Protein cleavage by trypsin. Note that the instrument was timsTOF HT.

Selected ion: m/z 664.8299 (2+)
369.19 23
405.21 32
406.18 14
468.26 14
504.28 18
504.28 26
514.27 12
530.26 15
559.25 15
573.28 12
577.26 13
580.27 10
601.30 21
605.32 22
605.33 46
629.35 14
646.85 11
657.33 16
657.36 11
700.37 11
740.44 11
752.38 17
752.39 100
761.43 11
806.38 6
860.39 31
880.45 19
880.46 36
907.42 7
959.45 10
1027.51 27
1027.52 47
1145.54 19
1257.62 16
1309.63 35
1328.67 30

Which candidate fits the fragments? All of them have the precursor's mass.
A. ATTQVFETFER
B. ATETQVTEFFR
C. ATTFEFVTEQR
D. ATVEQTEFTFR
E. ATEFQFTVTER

E, namely ATEFQFTVTER. Totals of matched b and y ions: 1 for A, 4 for B, 1 for C, 1 for D and 9 for E.

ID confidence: confident
Annotation: 405.21 y3, 504.28 y4, 514.27 y8++, 559.25 b5-H2O, 577.26 b5, 605.32 y5, 752.39 y6, 880.45 y7, 907.42 b8-NH3, 1027.52 y8, 1257.62 y10